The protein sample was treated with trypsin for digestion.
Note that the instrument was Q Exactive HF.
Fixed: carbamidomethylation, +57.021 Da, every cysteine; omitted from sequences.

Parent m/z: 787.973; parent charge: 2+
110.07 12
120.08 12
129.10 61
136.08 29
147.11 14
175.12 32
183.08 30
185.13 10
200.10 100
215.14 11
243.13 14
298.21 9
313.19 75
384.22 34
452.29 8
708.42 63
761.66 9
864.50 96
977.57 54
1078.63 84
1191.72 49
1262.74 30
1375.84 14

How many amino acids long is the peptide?
15 residues long.

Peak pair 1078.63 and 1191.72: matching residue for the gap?
Observed 113.09, residue mass 113.08, matched to leucine or isoleucine (L/I).

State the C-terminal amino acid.
It is arginine (R).

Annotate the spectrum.
175.12 (y1+ +R); 708.42 (y6+); 864.50 (y8+ +GV); 977.57 (y9+ +L); 1078.63 (y10+ +T); 1191.72 (y11+ +L); 1375.84 (y13+ +LA); 200.10 (b2+ +AQ); 313.19 (b3+ +L); 384.22 (b4+ +A); 183.08 (b2-NH3+); 185.13 (int(LA)); 215.14 (int(LT)); 298.21 (int(LAL)); 110.07 (imm(H))

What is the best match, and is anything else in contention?
1. AQLALTLGVPVHTVR - 99%

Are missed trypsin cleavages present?
No missed sites.

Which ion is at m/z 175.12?
mz=175.12; ion=y1+; description=the last residue (R), charge 1+